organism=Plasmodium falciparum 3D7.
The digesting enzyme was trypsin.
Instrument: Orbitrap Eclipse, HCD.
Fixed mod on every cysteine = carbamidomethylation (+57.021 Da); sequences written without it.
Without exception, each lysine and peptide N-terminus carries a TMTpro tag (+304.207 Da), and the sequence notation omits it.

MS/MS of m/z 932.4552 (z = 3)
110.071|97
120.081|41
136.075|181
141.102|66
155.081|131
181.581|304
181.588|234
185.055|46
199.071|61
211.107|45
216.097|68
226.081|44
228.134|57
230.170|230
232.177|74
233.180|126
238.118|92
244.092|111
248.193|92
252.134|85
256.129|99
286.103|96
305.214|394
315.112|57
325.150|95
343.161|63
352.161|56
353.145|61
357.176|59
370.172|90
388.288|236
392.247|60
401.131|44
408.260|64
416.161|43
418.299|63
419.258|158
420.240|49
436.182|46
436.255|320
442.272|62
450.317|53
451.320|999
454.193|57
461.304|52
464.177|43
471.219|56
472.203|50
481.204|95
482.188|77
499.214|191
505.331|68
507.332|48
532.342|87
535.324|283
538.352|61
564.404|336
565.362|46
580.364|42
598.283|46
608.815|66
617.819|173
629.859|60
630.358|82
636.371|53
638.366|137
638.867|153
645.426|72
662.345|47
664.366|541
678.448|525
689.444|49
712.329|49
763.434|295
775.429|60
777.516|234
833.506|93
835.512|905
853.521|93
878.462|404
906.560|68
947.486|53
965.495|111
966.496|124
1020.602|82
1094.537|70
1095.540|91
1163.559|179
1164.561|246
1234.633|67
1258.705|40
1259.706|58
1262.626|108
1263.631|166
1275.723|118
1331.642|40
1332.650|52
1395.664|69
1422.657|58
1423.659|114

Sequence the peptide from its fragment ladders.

From precursor m/z 932.4552 and charge 3+, the neutral mass comes to 2794.344 Da.

From a start of water plus a proton (19.018), the y ions read from the C-terminal end:
y1 451.320: +432.302 = K(+304.21)
y2 564.404: +113.084 = L/I
y3 678.448: +114.044 = N
y4 777.516: +99.068 = V
y5 906.560: +129.044 = E
y6 1020.602: +114.042 = N
y ion 1275.723: +255.121 = a gap (residues unknown)
What is left from the last y ion to MH+: 1519.63 = a gap (residues unknown)

Reading the b ions from the N-terminus, with a proton (1.007) as the start:
b1 436.255: +435.248 = M with the terminal +304.21
b2 535.324: +99.069 = V
b3 664.366: +129.042 = E
b4 763.434: +99.068 = V
b5 878.462: +115.028 = D
b6 965.495: +87.033 = S
b7 1094.537: +129.042 = E

Across the two ladders, b 1094.537 to the complement of y 1275.723: 426.10 = a gap (residues unknown)

From these steps alone: MVEVDSE(426.10 Da)(255.121 Da)NEVNLK. Each L may be isoleucine.

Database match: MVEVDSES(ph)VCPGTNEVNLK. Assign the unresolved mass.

426.10: S(ph)VC(cam), 426.097 by calculation
255.121: PGT, 255.122 by calculation
The peptide's calculated mass is 2794.342 Da.

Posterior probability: 0.99
Annotation:
238.118	int(PGT-H2O)
256.129	int(PGT)
305.214	tag ion
315.112	int(CPG)
325.150	int(NEV-H2O)
343.161	int(NEV)
370.172	int(PGTN)
408.260	a1
416.161	int(CPGT)
436.255	b1
451.320	y1
499.214	int(PGTNE)
507.332	a2
535.324	b2
564.404	y2
598.283	int(PGTNEV)
629.859	y9-NH3 2+
630.358	y9-NH3 2+ 13C
636.371	a3
638.366	y9 2+
638.867	y9 2+ 13C
664.366	b3
678.448	y3
763.434	b4
777.516	y4
878.462	b5
906.560	y5
947.486	b6-H2O
965.495	b6
966.496	b6 13C
1020.602	y6
1094.537	b7
1095.540	b7 13C
1163.559	b8-H3PO4
1164.561	b8-H3PO4 13C
1258.705	y9-NH3
1259.706	y9-NH3 13C
1262.626	b9-H3PO4
1263.631	b9-H3PO4 13C
1275.723	y9
1422.657	b10-H3PO4